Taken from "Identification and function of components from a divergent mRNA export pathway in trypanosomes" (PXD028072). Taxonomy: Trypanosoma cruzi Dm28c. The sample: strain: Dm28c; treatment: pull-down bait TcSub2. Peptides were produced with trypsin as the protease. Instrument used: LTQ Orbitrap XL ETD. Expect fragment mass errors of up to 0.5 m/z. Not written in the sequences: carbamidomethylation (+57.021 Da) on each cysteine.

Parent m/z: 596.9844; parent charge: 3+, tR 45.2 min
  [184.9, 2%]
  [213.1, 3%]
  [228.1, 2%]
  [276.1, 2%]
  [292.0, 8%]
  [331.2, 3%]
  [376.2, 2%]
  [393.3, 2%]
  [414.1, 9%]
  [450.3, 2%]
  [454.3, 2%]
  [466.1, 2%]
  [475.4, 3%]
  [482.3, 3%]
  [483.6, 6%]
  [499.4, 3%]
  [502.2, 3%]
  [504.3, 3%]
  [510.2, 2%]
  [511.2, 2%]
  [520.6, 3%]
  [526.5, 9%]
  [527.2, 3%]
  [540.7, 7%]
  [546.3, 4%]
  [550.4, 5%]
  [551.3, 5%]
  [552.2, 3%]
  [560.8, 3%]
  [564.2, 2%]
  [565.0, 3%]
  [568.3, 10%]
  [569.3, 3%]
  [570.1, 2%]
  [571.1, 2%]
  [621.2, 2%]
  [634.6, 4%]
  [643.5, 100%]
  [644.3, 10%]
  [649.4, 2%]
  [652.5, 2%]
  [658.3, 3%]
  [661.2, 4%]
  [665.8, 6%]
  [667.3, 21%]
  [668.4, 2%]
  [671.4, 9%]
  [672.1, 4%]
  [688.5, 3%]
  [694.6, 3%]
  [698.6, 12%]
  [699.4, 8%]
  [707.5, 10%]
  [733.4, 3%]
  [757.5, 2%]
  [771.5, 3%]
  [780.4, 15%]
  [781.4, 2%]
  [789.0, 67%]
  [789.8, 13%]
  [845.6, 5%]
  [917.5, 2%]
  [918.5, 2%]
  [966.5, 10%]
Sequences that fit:
1. VLYQPSVNNLSHVYR, probability 99%
Modifications: none
Precursor error: -0.3 ppm
Bond coverage: 5 of 14
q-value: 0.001
Taxon: Trypanosoma cruzi
Observed mass: 1787.931 Da
Residues the ladder does not order: P5-L10, S11-R15
Peaks accounted for:
213.1 b2
376.2 b3
504.3 b4
526.5 y13+++
643.5 y11++
661.2 y5
671.4 b6-NH3
698.6 y12-H2O++
707.5 y12++
789.0 y13++
845.6 y14++